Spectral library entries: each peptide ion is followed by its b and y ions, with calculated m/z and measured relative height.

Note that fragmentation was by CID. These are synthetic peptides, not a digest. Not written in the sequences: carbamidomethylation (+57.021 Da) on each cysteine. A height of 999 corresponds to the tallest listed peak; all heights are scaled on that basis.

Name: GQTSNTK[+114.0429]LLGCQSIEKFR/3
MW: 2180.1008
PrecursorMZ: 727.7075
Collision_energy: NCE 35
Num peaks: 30
225.645 10 y3^2
287.135 20 b3
322.187 10 y2
390.224 30 y6^2
416.201 20 b7^2
450.282 60 y3
454.253 10 y7^2
534.269 20 y8^2
562.779 200 y9^2
579.325 40 y4
619.322 80 y10^2
637.812 10 b11^2
675.864 120 y11^2
692.409 40 y5
701.841 30 b12^2
745.357 10 b13^2
779.441 50 y6
796.932 80 y12^2
831.396 20 b7
847.456 90 y13^2
866.420 20 b15^2
904.478 190 y14^2
907.500 20 y7
930.468 20 b16^2
944.480 20 b8
947.994 739 y15^2
998.518 999 y16^2
1004.002 20 b17^2
1057.564 20 b9
1124.552 30 y9

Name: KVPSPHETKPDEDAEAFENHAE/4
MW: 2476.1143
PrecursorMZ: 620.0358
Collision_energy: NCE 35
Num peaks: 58
219.098 20 y2
228.171 40 b2
235.603 20 y4^2
323.687 60 b6^2
335.522 20 b9^3
356.156 40 y3
373.659 170 y6^2
388.208 30 b7^2
406.216 20 b11^3
409.177 80 y7^2
412.255 20 b4
438.732 10 b8^2
449.230 40 b12^3
470.199 190 y4
473.699 30 y8^2
487.572 150 b13^3
502.780 40 b9^2
509.308 30 b5
511.251 80 b14^3
554.265 310 b15^3
566.731 100 y10^2
568.245 50 y15^3
577.944 420 b16^3
599.242 380 y5
608.820 80 b11^2
611.259 150 y16^3
626.967 130 b17^3
631.252 10 y11^2
646.367 30 b6
656.945 40 y17^3
669.981 190 b18^3
673.341 40 b12^2
688.766 10 y12^2
689.296 70 y18^3
707.996 100 b19^3
718.307 70 y19^3
730.854 80 b13^2
737.292 30 y13^2
746.310 679 y6
750.658 999 y20^3
753.682 100 b20^3
766.373 230 b14^2
775.410 10 b7
777.361 150 b21^3
783.680 370 y21^3
801.339 40 y14^2
817.348 410 y7
830.894 430 b15^2
851.863 50 y15^2
866.413 579 b16^2
876.457 20 b8
916.384 70 y16^2
939.947 70 b17^2
946.390 90 y8
1004.552 20 b9
1017.427 50 y9
1033.440 20 y18^2
1061.490 10 b19^2

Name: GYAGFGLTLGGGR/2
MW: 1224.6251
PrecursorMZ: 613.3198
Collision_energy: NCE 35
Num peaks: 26
175.119 20 y1
221.092 90 b2
232.140 30 y2
289.162 170 y3
292.129 90 b3
346.183 549 y4
349.151 70 b4
439.248 40 y9^2
459.267 350 y5
467.759 440 y10^2
496.219 440 b5
503.277 490 y11^2
553.241 150 b6
560.315 859 y6
584.809 509 y12^2
666.325 210 b7
673.399 230 y7
730.421 999 y8
767.372 170 b8
877.489 270 y9
880.456 320 b9
934.510 430 y10
937.478 140 b10
994.499 40 b11
1005.548 170 y11
1051.521 50 b12

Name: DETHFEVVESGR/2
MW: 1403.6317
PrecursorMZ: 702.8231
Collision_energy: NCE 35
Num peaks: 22
232.140 10 y2
245.077 20 b2
319.172 180 y3
448.215 180 y4
483.183 190 b4
530.265 470 y9^2
547.283 340 y5
580.788 729 y10^2
587.257 10 b10^2
630.252 250 b5
645.310 230 y11^2
646.352 300 y6
759.294 240 b6
775.394 689 y7
858.363 240 b7
922.463 999 y8
957.431 150 b8
1059.522 120 y9
1086.474 150 b9
1160.569 40 y10
1173.506 20 b10
1230.527 20 b11

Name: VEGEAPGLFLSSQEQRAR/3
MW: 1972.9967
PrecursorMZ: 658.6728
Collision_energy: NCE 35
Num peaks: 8
201.632 20 y3^2
229.118 40 b2
486.219 10 b5
744.900 200 y13^2
780.418 140 y14^2
844.939 30 y15^2
874.449 999 y7
937.971 70 y17^2

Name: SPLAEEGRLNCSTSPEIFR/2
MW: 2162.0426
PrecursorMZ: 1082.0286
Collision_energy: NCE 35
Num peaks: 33
322.187 20 y2
369.213 20 b4
435.271 240 y3
498.256 30 b5
564.314 10 y4
627.298 50 b6
661.367 280 y5
662.322 100 y11^2
740.372 20 y12^2
748.399 150 y6
751.849 20 b14^2
768.883 739 y13^2
833.404 619 y14^2
840.421 140 b8
849.446 80 y7
864.896 30 b16^2
933.444 230 y16^2
936.479 180 y8
953.505 70 b9
989.986 500 y17^2
1038.513 50 y18^2
1067.548 999 b10
1096.509 110 y9
1210.552 260 y10
1227.579 70 b11
1314.611 40 b12
1323.636 260 y11
1415.658 100 b13
1502.690 230 b14
1536.759 30 y13
1728.786 240 b16
1841.870 40 b17
1988.938 100 b18

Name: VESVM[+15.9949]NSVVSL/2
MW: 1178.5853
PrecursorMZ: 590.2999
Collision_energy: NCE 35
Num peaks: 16
219.134 507 y2
229.118 45 b2
316.150 15 b3
318.202 134 y3
415.219 45 b4
417.271 45 y4
504.303 104 y5
562.254 283 b5
618.346 60 y6
676.297 75 b6
763.329 60 b7
765.381 119 y7
862.398 313 b8
951.482 15 y9
961.466 999 b9
1048.498 119 b10

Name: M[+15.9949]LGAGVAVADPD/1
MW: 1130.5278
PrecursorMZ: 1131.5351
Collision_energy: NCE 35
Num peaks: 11
545.275 70 b6
587.267 40 y6
616.312 90 b7
715.381 200 b8
743.357 30 y8
786.418 210 b9
814.394 20 y9
871.416 80 y10
901.445 999 b10
984.500 10 y11
998.498 200 b11